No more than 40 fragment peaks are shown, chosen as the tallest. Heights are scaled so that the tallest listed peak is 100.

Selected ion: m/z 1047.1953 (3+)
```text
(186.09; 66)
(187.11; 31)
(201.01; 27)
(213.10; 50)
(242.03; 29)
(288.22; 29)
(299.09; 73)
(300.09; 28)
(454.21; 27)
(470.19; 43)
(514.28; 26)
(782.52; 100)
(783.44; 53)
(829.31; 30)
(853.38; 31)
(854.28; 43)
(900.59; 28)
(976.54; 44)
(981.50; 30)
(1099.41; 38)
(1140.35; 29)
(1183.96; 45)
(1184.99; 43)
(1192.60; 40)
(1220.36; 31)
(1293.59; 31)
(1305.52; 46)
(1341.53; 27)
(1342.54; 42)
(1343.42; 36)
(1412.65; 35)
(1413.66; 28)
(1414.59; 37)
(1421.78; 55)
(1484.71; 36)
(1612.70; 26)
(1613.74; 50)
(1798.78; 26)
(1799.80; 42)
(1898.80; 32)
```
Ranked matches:
1. NAIGEAFAAVGLQVDAEAAC(+57.02)AEQAPHFLLR (0.90)
Chemical formula: C138H215N39O43S | Theoretical neutral mass: 3138.5557 Da | Mass error: +2.7 ppm | Source protein: Obscurin (OBSCN, Q5VST9) | Precursor neutral mass: 3138.564 Da | Order not shown by the fragments: N1-A2, G4-A8, A9-A16, C20-E22, P25-F27, L29-R30
Labelled peaks:
b2	186.09
y3(2+)	201.01
y2	288.22
b3	299.09
y6	782.52
y6 13C	783.44
b17(2+)	829.31
y7	853.38
y8	981.50
y22(2+)	1183.96
y11	1341.53
y12	1412.65
y12 13C	1413.66
y14	1612.70
y16 or b19	1798.78

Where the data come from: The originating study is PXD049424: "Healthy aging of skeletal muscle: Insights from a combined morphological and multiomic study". In terms of species, the sample is from Homo sapiens. Recorded for this sample: material: skeletal muscle biopsy; clinical group: healthy (no neuromuscular disorder); extract: whole tissue protein lysate, tryptic digest. Digestion was done with trypsin. Instrument = Orbitrap Fusion Lumos; fragmentation = HCD. The fragment scans are low resolution (about ±0.5 m/z).